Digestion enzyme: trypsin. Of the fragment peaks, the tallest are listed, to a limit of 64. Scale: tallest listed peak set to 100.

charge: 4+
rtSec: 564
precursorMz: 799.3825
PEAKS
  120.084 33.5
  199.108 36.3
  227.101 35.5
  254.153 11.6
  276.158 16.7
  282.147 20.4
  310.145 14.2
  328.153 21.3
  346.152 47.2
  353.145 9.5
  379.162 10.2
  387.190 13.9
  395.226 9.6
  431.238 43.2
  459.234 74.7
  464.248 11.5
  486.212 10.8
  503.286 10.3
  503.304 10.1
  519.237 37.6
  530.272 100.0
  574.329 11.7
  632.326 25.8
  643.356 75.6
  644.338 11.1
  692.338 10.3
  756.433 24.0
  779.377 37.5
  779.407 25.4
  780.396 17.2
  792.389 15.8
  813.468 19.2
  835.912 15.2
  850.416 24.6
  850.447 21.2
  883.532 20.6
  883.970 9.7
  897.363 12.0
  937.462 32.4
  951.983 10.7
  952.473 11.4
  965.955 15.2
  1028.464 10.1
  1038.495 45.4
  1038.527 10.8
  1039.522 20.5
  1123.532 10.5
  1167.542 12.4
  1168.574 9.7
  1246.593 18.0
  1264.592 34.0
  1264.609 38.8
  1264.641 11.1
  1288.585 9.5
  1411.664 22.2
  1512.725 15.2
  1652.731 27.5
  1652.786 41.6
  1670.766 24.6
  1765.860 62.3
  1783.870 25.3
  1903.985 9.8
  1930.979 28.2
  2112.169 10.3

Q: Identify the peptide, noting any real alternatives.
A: (-17.03)-QPHLAILGMGTDGHTASLFPETSAFLNEEK
Confidence: confident, 99%
Other contenders: none found

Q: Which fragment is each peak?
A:
- 199.11: internal PE-28
- 227.10: internal PE
- 276.16: y2
- 328.15: internal PET
- 346.15: b3
- 387.19: y3-18
- 431.24: a4
- 459.23: b4
- 464.25: b9-17(2+)
- 519.24: y4
- 530.27: b5
- 632.33: y5
- 643.36: b6
- 756.43: b7
- 779.41: y6
- 792.39: b16(2+)
- 813.47: b8
- 835.91: b17(2+)
- 850.42: y7
- 937.46: y8
- 951.98: y17-18(2+)
- 952.47: y17-17(2+)
- 1038.50: y9
- 1167.54: y10
- 1246.59: y11-18
- 1264.61: y11
- 1411.66: b14
- 1512.73: b15
- 1652.79: b17-18
- 1670.77: b17
- 1765.86: b18-18
- 1783.87: b18
- 1930.98: b19

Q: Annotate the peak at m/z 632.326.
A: Ion y5 is the peak at m/z 632.326: the last 5 residues (LNEEK), charge 1+.